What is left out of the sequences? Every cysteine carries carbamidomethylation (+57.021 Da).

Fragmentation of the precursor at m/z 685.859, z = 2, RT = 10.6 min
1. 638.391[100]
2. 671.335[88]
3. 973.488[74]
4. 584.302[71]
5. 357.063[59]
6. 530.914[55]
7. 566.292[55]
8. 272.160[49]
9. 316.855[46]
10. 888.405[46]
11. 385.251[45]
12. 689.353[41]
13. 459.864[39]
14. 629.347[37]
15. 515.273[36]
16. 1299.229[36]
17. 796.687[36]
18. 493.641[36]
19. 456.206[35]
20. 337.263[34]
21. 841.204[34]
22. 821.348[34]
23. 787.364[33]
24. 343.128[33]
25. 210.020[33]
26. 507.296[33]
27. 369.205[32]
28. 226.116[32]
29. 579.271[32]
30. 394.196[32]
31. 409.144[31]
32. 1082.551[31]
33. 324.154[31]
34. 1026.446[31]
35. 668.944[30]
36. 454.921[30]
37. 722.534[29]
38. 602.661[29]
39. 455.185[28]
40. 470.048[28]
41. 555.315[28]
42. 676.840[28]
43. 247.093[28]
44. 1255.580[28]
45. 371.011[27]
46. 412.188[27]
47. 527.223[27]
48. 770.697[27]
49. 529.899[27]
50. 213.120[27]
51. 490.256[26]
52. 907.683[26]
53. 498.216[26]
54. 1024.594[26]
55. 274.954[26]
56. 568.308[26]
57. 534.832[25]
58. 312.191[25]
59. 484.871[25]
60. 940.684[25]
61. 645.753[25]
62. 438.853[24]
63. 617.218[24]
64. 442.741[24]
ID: GTIIVTDSPPENK - 90%
Mods: none | Formula: C59H99N15O22 | Theoretical neutral mass: 1369.7089 Da | Bonds covered: 4 of 12 | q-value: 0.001 | Observed mass: 1369.703 Da | Residues the ladder does not order: G1-I3, V5-D7, P9-K13
Fragment matches:
y5	584.302
y6	671.335
b3	272.160
b4	385.251
y5-H2O	566.292
y10-NH3	1082.551

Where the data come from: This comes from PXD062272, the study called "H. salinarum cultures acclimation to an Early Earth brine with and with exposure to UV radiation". Taxon: Halobacterium salinarum NRC-1. Sample details: strain: NRC-1; material: cell envelope extract; extract: cell envelope proteins, tryptic digest. For digestion, trypsin was used. Spectra from maXis.